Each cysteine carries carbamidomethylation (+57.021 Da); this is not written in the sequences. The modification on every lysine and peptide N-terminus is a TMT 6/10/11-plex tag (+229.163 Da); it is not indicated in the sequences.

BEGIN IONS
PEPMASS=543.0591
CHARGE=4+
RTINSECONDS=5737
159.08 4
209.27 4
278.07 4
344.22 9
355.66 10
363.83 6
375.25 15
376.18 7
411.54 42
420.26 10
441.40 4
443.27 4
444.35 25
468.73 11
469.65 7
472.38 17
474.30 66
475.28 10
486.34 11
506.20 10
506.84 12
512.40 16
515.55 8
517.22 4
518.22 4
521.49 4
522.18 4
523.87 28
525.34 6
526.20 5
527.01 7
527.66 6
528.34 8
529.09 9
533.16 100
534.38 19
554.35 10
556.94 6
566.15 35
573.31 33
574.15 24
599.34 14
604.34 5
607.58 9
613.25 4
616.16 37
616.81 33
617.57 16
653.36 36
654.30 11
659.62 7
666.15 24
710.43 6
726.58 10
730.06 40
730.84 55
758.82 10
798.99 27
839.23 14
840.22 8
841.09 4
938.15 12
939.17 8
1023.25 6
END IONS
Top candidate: NPLVWVHASPEHVVVTR 99%
Modifications: only the fixed ones | Calculated mass: 2168.2057 Da | Error: +0.7 ppm | Observed mass: 2168.207 Da
Fragment assignments:
533.16: b12(3+)
474.30: y4
730.84: b11(2+)
411.54: y11(3+)
616.16: y11(2+)
653.36: b4
566.15: b13(3+)
573.31: y5
798.99: b12(2+)
444.35: y12(3+)
666.15: y12(2+) or b10(2+)
512.40: y9(2+)
375.25: y3
599.34: b14(3+)
839.23: y7 or b5
468.73: y8(2+)
654.30: b4 13C
758.82: y13(2+)
554.35: b3
475.28: y4 13C
420.26: y7(2+) or b5(2+)
355.66: y6(2+)
344.22: b1
710.43: y6
441.40: b2
159.08: immonium W

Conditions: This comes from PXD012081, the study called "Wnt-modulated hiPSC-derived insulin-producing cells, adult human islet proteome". Sample from Homo sapiens. Conditions of this sample: run type: fraction series; material: hiPSC-derived pancreatic endocrine cells and adult pancreatic islets (mixed in TMT pool); extract: basic pH reversed-phase peptide fraction. Digestion of the proteins employed trypsin. Acquisition details: instrument Orbitrap Fusion, fragmentation CID. Expect fragment mass errors of up to 0.5 m/z.